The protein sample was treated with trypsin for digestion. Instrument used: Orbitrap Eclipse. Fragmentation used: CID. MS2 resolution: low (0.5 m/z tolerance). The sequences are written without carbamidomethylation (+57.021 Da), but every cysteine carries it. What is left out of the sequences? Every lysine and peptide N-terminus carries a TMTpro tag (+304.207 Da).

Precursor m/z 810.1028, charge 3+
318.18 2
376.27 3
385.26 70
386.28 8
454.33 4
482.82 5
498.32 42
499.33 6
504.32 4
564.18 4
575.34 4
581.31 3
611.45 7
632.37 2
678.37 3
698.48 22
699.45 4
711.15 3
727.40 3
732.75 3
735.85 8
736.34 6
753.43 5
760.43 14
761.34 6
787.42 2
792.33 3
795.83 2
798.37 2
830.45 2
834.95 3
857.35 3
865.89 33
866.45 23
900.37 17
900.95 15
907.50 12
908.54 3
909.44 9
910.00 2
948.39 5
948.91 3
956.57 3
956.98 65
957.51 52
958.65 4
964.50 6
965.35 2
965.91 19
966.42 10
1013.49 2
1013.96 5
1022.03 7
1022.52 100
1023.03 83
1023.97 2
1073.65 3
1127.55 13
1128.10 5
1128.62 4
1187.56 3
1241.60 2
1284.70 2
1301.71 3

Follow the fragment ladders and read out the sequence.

Converting the precursor at m/z 810.1028 (3+) to neutral mass gives 2427.287 Da.

y ladder, starting at 19.018 for water plus a proton, read from the C-terminus:
y 385.26: +366.24 = a gap of unknown composition
y 498.32: +113.06 = L/I
y 611.45: +113.13 = L/I
y 698.48: +87.03 = S
y 1073.65: +375.17 = a gap of unknown composition
y 1301.71: +228.06 = a mass that would fit D + L/I, or E + V, or M + P, or N + N
Delta (MH+ - last y): 1126.58 = a gap of unknown composition

We read the b series from the N-terminus, starting from a proton (1.007):
b1 376.27: +375.26 = A with the terminal +304.21
b2 504.32: +128.05 = Q
b3 575.34: +71.02 = A
b4 632.37: +57.03 = G
b5 760.43: +128.06 = Q
b6 907.50: +147.07 = F
b7 964.50: +57.00 = G
b8 1127.55: +163.05 = Y
b9 1241.60: +114.05 = N

Across the two ladders, b 1241.60 to the complement of y 1073.65: 114.05 = N

These steps get as far as AQAGQFGYNN{375.17}SLL{366.24}, leaving the gaps open. L = Leu or Ile.

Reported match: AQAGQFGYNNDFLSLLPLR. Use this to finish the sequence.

The gap of 375.17 is DFL, calculated 375.179.
The gap of 366.24 is PLR, calculated 366.238.
Whole peptide: calculated 2427.287 Da, measured 2427.287.

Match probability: 0.99
Peaks accounted for: 376.27 = b1, 385.26 = y3, 386.28 = y3 13C, 498.32 = y4, 499.33 = y4 13C, 504.32 = b2, 575.34 = b3, 611.45 = y5, 632.37 = b4, 678.37 = b10^2+, 698.48 = y6, 699.45 = y6 13C, 735.85 = b11^2+, 760.43 = b5, 834.95 = y14^2+, 865.89 = b13^2+, 900.37 = b14-18^2+, 907.50 = b6, 908.54 = b6 13C, 909.44 = b14^2+, 956.98 = b15-18^2+, 964.50 = b7, 965.35 = b7 13C, 965.91 = b15^2+, 1022.52 = b16^2+, 1073.65 = y9, 1127.55 = b8, 1241.60 = b9, 1284.70 = y11-17, 1301.71 = y11